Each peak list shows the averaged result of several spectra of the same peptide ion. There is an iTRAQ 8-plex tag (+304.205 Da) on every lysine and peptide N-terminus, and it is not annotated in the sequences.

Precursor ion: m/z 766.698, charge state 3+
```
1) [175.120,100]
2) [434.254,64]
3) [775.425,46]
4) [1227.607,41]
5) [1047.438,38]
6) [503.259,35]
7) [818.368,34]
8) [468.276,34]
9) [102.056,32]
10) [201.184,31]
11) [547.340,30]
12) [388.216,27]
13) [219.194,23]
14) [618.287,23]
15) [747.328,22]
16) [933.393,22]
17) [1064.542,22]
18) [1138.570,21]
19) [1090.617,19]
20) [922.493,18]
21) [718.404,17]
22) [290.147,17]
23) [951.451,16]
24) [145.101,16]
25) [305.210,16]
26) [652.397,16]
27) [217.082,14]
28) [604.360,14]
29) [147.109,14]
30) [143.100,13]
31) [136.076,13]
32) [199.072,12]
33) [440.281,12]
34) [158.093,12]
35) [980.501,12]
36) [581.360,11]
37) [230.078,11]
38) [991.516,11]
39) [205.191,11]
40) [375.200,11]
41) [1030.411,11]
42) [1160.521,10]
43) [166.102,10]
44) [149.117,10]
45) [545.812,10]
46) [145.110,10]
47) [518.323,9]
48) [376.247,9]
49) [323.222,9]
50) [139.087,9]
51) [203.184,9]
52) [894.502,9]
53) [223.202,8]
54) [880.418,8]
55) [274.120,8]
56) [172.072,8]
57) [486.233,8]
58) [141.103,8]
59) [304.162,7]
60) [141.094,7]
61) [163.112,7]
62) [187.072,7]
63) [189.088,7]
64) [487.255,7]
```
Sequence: EIGNGFSELNDAEDQAER
Conf.: 99%
Runners-up: none in contention
Mods: only the fixed ones
Calculated monoisotopic mass: 2297.0715 Da
Intensity explained: 58%
Protein's organism: Escherichia coli
Labelled peaks: 102.056 -> imm E, 158.093 -> y1-NH3, 172.072 -> internal GN, 175.120 -> y1, 187.072 -> internal DA, 189.088 -> internal SE-CO, 199.072 -> internal SE-H2O, 217.082 -> internal SE, 230.078 -> internal ND, 304.162 -> y2, 305.210 -> cleaved tag, 375.200 -> y3, 434.254 -> b1, 486.233 -> y4-NH3, 503.259 -> y4, 547.340 -> b2, 604.360 -> b3, 618.287 -> y5, 718.404 -> b4, 747.328 -> y6, 775.425 -> b5, 818.368 -> y7, 894.502 -> a6, 922.493 -> b6, 933.393 -> y8, 991.516 -> b7-H2O, 1030.411 -> y9-NH3, 1047.438 -> y9, 1138.570 -> b8, 1160.521 -> y10

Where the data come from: The sample originates from Escherichia coli. Fragmentation used: HCD.